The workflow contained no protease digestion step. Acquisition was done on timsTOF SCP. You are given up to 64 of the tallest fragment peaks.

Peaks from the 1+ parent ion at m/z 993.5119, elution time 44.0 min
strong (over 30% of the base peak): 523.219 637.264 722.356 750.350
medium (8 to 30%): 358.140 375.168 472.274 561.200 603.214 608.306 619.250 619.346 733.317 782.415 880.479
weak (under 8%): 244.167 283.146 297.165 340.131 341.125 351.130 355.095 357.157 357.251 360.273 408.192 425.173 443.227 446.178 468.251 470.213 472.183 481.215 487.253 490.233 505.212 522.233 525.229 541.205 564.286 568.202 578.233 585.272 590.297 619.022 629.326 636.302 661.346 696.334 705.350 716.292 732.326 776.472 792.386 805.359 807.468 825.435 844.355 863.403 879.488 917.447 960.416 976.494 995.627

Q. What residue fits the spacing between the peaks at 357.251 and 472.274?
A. Difference 115.023, in line with aspartate (D) (residue mass 115.027).

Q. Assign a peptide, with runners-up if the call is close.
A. NPYFDIPK (almost certain)

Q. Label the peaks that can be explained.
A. 244.167: y2, 357.251: y3, 375.168: b3, 408.192: int PYF, 472.274: y4, 505.212: b4-NH3, 522.233: b4, 523.219: int PYFD, 619.250: b5-H2O, 619.346: y5, 636.302: int PYFDI, 637.264: b5, 722.356: a6, 733.317: b6-NH3, 750.350: b6, 782.415: y6, 976.494: precursor-NH3

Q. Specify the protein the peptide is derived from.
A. Unconventional myosin-VI (MYO6, Q9UM54), residues 98 to 105.

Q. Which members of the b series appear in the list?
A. b3, b4, b5 and b6.

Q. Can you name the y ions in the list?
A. y2, y3, y4, y5 and y6.